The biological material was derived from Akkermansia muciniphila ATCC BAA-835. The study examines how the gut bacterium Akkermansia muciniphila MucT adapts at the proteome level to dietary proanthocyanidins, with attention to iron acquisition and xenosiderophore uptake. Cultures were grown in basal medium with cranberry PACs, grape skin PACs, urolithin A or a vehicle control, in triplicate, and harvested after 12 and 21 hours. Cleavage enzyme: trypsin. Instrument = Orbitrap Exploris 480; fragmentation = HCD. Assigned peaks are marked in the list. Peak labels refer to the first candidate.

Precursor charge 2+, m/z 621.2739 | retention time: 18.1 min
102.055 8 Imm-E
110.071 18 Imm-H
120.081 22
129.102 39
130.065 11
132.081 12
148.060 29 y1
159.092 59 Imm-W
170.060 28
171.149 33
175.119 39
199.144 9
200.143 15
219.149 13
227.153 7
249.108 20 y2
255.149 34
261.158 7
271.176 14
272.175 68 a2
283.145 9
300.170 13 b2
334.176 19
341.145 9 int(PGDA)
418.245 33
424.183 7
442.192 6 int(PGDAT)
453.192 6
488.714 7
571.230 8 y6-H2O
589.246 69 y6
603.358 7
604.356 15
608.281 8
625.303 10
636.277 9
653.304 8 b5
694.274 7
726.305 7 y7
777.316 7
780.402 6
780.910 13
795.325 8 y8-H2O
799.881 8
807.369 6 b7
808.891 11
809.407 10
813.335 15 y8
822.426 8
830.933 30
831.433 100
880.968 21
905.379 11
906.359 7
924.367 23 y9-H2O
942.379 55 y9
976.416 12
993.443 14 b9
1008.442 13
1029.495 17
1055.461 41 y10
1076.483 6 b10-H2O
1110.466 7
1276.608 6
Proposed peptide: WLESHPGDATE, 0.99
Mass error: -2.2 ppm
Matched intensity: 41%
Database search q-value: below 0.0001
Source protein: tRNA (guanine-N(1)-)-methyltransferase (trmD, B2UMD8)
Location: 229-239
Protein's organism: Akkermansia muciniphila
Observed mass: 1240.533 Da
Order taken from the database: P6-G7, D8-A9